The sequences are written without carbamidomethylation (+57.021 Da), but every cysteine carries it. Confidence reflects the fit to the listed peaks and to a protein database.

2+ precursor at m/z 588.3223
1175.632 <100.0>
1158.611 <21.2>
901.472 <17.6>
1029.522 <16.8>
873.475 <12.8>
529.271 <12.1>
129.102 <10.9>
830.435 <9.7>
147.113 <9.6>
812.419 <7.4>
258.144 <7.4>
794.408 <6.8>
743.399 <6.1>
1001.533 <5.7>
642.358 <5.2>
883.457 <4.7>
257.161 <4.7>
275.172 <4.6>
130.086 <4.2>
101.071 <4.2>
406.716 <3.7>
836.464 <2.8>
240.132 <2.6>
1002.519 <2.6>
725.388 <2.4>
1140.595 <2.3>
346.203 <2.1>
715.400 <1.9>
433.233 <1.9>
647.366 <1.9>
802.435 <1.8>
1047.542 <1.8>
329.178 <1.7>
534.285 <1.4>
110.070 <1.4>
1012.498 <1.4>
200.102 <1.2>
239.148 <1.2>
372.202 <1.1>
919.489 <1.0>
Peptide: RLGSDLTSAQK, 99%
Modified residues: none | Molecular formula: C48H86N16O18 | Precursor error: -0.5 ppm | Intensity explained: 86% | Backbone bonds with an ion: 6 of 10 | Measured neutral mass: 1174.630 Da | Order taken from the database: R1-D5
Peak annotations:
1175.632 <100.0> [parent]
1158.611 <21.2> [unknown]
901.472 <17.6> [b9]
1029.522 <16.8> [b10]
873.475 <12.8> [a9]
529.271 <12.1> [b5]
129.102 <10.9> [y1-18]
830.435 <9.7> [b8]
147.113 <9.6> [y1]
812.419 <7.4> [b8-18]
258.144 <7.4> [y2-17]
794.408 <6.8> [unknown]
743.399 <6.1> [b7]
1001.533 <5.7> [y10-18]
642.358 <5.2> [b6]
883.457 <4.7> [b9-18]
257.161 <4.7> [y2-18]
275.172 <4.6> [y2]
130.086 <4.2> [y1-17]
101.071 <4.2> [immonium Q]
406.716 <3.7> [b8-18(2+)]
836.464 <2.8> [unknown]
240.132 <2.6> [unknown]
1002.519 <2.6> [y10-17]
725.388 <2.4> [b7-18]
1140.595 <2.3> [unknown]
346.203 <2.1> [y3]
715.400 <1.9> [unknown]
433.233 <1.9> [y4]
647.366 <1.9> [y6]
802.435 <1.8> [a8]
1047.542 <1.8> [unknown]
329.178 <1.7> [y3-17]
534.285 <1.4> [y5]
110.070 <1.4> [unknown]
1012.498 <1.4> [b10-17]
200.102 <1.2> [AQ internal]
239.148 <1.2> [unknown]
372.202 <1.1> [b7(2+)]
919.489 <1.0> [unknown]

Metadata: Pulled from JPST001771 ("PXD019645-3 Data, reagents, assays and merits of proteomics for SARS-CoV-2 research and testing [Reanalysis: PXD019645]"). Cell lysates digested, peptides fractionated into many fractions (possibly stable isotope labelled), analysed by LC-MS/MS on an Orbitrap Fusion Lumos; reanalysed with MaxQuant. The sample: material: cells. The digest was prepared with trypsin. MS/MS acquired on Orbitrap Fusion Lumos.